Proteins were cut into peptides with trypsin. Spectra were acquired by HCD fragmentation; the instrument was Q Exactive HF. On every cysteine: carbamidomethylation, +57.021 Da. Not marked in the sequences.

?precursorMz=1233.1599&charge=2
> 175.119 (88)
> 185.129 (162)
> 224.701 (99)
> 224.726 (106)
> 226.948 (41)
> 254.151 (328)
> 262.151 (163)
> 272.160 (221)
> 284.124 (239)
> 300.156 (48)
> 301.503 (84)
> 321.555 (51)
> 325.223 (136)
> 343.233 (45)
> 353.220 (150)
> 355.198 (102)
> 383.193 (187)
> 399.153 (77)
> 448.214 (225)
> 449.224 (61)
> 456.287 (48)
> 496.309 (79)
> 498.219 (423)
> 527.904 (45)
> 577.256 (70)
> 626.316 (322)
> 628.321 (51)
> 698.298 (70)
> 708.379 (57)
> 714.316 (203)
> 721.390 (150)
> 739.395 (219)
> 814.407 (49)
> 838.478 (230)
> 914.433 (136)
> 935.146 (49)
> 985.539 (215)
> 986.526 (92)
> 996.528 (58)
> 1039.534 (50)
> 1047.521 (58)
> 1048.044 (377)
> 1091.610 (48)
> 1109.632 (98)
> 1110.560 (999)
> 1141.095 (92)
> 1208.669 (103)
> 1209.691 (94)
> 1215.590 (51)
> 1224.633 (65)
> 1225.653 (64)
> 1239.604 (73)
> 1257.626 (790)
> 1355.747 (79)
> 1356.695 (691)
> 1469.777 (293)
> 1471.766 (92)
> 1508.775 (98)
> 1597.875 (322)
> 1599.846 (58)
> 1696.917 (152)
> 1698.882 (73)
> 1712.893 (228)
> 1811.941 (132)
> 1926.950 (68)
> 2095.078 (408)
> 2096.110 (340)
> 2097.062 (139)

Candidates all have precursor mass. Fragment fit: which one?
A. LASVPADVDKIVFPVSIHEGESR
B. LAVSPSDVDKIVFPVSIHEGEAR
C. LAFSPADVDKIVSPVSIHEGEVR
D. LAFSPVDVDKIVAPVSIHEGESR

Answer: A
Matched ions (b and y): 22 for A, 7 for B, 3 for C and 10 for D.

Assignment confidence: confident, 99%
Identified fragments:
175.119	y(1)
185.129	b(2)
254.151	b(3)-H2O
262.151	y(2)
272.160	b(3)
284.124	int. PAD
353.220	b(4)-H2O
355.198	int. ASVP
383.193	int. VPAD
448.214	y(4)
498.219	int. PADVD
577.256	y(5)
626.316	int. PADVDK
714.316	y(6)
914.433	y(8)
996.528	b(10)
1039.534	y(19)-NH3++
1048.044	y(19)++
1091.610	b(11)-H2O
1109.632	b(11)
1110.560	y(10)
1141.095	y(21)++
1208.669	b(12)
1224.633	precursor-NH3++
1239.604	y(11)-H2O
1257.626	y(11)
1355.747	b(13)
1356.695	y(12)
1469.777	y(13)
1597.875	y(14)
1712.893	y(15)
1811.941	y(16)
2095.078	y(19)